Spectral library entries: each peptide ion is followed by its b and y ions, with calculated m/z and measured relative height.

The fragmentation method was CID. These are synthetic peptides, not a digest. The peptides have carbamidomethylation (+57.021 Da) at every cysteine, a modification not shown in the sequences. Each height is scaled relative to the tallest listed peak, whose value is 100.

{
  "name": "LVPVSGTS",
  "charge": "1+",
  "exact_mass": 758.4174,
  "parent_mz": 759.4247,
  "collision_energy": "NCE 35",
  "mz_values": [409.281, 496.313, 547.272, 553.334, 654.382],
  "intensity_values": [3, 3, 100, 4, 15],
  "annotation": ["b4", "b5", "y6", "b6", "b7"]
}

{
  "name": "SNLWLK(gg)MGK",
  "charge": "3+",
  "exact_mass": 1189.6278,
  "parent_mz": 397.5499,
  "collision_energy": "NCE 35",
  "mz_values": [147.113, 202.082, 204.134, 289.160, 315.166, 335.175, 345.702, 428.737, 438.742, 494.258, 495.284, 501.246, 522.768, 552.305, 577.313, 614.330, 690.397, 856.468, 876.476],
  "intensity_values": [5, 41, 24, 88, 16, 75, 99, 19, 91, 9, 100, 14, 1, 12, 18, 15, 8, 1, 1],
  "annotation": ["y1", "b2", "y2", "y4²⁺", "b3", "y3", "y5²⁺", "b6²⁺", "y6²⁺", "b7²⁺", "y7²⁺", "b4", "b8²⁺", "y8²⁺", "y4", "b5", "y5", "b6", "y6"]
}

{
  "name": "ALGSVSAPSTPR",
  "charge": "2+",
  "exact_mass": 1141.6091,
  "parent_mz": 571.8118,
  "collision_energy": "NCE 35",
  "mz_values": [185.128, 242.150, 272.172, 329.182, 373.219, 428.250, 451.241, 460.251, 479.751, 515.282, 536.293, 557.304, 586.320, 628.341, 715.373, 770.404, 814.442, 871.452, 901.474, 958.495],
  "intensity_values": [2, 2, 7, 5, 2, 17, 8, 1, 9, 6, 2, 90, 13, 29, 100, 1, 18, 4, 4, 16],
  "annotation": ["b2", "b3", "y2", "b4", "y3", "b5", "y9²⁺", "y4", "y10²⁺", "b6", "y11²⁺", "y5", "b7", "y6", "y7", "b9", "y8", "b10", "y9", "y10"]
}

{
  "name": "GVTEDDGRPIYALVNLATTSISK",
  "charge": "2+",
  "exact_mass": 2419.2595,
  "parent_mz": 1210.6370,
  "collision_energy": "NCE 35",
  "mz_values": [434.261, 535.309, 636.356, 637.804, 674.263, 694.346, 707.393, 743.880, 800.902, 820.477, 830.364, 857.444, 874.009, 902.520, 927.417, 934.520, 943.486, 960.033, 1017.547, 1033.589, 1037.526, 1040.501, 1082.068, 1146.673, 1203.564, 1217.710, 1274.601, 1380.773, 1387.685, 1486.754, 1590.910, 1600.797, 1713.881, 1784.918, 1804.033, 1885.965, 1919.060, 1987.013],
  "intensity_values": [2, 6, 8, 6, 2, 9, 12, 1, 3, 8, 26, 13, 2, 100, 3, 23, 5, 45, 3, 11, 1, 10, 2, 15, 4, 1, 13, 9, 19, 35, 19, 12, 22, 22, 4, 9, 2, 6],
  "annotation": ["y4", "y5", "y6", "b12²⁺", "b7", "b13²⁺", "y7", "b14²⁺", "b15²⁺", "y8", "b8", "b16²⁺", "y16²⁺", "y17²⁺", "b9", "y9", "b18²⁺", "y18²⁺", "y19²⁺", "y10", "b20²⁺", "b10", "y20²⁺", "y11", "b11", "y12", "b12", "y13", "b13", "b14", "y15", "b15", "b16", "b17", "y17", "b18", "y18", "b19"]
}

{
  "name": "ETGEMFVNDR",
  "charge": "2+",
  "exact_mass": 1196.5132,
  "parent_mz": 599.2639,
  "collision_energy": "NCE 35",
  "mz_values": [175.119, 231.098, 288.119, 290.146, 391.187, 404.189, 417.162, 484.219, 503.257, 534.743, 548.202, 650.326, 695.271, 781.366, 794.339, 910.409, 967.430, 1023.409],
  "intensity_values": [2, 3, 1, 7, 1, 83, 5, 8, 83, 3, 9, 100, 7, 61, 9, 3, 19, 2],
  "annotation": ["y1", "b2", "b3", "y2", "y6²⁺", "y3", "b4", "y8²⁺", "y4", "y9²⁺", "b5", "y5", "b6", "y6", "b7", "y7", "y8", "b9"]
}